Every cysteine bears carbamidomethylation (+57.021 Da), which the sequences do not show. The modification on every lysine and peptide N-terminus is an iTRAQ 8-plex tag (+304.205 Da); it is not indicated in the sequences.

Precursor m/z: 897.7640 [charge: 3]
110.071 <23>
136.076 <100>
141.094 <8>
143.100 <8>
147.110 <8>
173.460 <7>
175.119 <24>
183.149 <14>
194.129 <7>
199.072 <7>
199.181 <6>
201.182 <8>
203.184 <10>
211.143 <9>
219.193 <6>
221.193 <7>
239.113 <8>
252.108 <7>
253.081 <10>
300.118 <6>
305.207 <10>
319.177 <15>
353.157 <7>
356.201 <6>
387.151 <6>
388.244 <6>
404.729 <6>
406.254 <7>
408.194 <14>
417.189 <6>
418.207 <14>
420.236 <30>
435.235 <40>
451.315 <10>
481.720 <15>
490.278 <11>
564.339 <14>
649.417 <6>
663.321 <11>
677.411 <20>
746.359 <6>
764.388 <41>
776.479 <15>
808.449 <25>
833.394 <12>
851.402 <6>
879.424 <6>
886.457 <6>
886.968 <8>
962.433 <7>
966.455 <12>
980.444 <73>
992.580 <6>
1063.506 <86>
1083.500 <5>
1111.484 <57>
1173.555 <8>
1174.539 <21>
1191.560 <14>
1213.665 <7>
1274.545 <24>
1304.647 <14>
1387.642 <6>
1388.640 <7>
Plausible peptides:
* N[+0.9840]GGETSEMYLIQPSDSIEPYR | 0.99
Formula: C109[13C]7H179N28[15N]O42S | Calculated mass: 2690.2688 Da | Precursor error: +0.5 ppm | Cleavages seen: 13 of 20 | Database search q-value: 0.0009 | Order not fixed by the main ion series: G2-E4, T5-S6, D15-E18, P19-Y20
Annotated peaks: 136.076: imm. Y, 175.119: y1, 300.118: int PSD, 387.151: int PSDS, 408.194: int MYL, 418.207: y3-NH3, 420.236: b1, 435.235: y3, 663.321: b4, 746.359: b5-H2O, 833.394: b6-H2O, 851.402: b6, 879.424: y7, 962.433: b7-H2O, 966.455: y8, 980.444: b7, 1063.506: y9, 1083.500: a8, 1111.484: b8, 1173.555: y10-H2O, 1174.539: y10-NH3, 1191.560: y10, 1274.545: b9, 1304.647: y11, 1387.642: b10, 1388.640: b10 isotope

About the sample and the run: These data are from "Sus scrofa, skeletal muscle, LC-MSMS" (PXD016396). The biological material was derived from Sus scrofa domesticus. Experimental condition: run type: fraction series; strain: Duroc x Landrace x Large White crossbred; material: longissimus dorsi skeletal muscle; multiplexed diets: control (1.31% lysine), lysine deficiency (0.83% lysine), lysine rescue, pooled reference; fraction: 8. Cleaved with trypsin. The spectra come from Orbitrap Fusion, and fragmentation was by HCD.